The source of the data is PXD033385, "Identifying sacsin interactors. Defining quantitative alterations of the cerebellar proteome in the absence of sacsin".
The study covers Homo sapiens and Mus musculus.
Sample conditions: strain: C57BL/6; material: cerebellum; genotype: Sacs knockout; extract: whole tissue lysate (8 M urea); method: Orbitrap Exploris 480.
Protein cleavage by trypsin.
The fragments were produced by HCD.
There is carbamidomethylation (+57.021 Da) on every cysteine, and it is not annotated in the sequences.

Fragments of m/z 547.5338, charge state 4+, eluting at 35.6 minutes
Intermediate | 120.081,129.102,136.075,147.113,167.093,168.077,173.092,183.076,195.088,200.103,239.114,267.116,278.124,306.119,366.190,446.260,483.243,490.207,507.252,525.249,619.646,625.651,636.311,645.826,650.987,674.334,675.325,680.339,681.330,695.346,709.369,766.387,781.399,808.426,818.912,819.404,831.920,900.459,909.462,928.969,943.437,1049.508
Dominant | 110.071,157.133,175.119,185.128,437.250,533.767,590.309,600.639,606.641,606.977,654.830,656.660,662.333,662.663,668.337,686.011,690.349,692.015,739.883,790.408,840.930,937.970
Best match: LAQGHTTVAELTQREDVYR
Reliability: 0.99
Lower-ranked matches: n/a
PTMs: none | Theoretical neutral mass: 2186.1080 Da | Precursor error: -0.9 ppm | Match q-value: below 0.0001 | Protein match: Plectin (Plec, Q9QXS1) | Order not shown by the fragments: Q13-D16, V17-Y18
Fragment assignments: 840.930: y_14²⁺ | 690.349: y_11²⁺ | 157.133: a_2 | 790.408: y_13²⁺ | 692.015: y_18³⁺ | 654.830: y_10²⁺ | 739.883: y_12²⁺ | 937.970: y_16²⁺ | 590.309: y_9²⁺ | 185.128: b_2 | 110.071: imm H | 533.767: y_8²⁺ | 606.977: y_15³⁺ 13C | 437.250: y_3 | 175.119: y_1 | 606.641: y_15³⁺ | 668.337: y_17³⁺ | 195.088: internal GH | 909.462: y_15²⁺ | 625.651: y_16³⁺ | 200.103: internal AQ | 136.075: imm Y | 167.093: internal GH-CO | 483.243: y_7²⁺ | 709.369: b_7 | 831.920: y_14-H2O²⁺ | 781.399: y_13-H2O²⁺ | 819.404: y_6-H2O | 1049.508: y_8-NH3 | 808.426: b_8 | 645.826: y_10-H2O²⁺ | 900.459: y_15-H2O²⁺ | 928.969: y_16-H2O²⁺ | 525.249: y_8-NH3²⁺ | 239.114: internal HT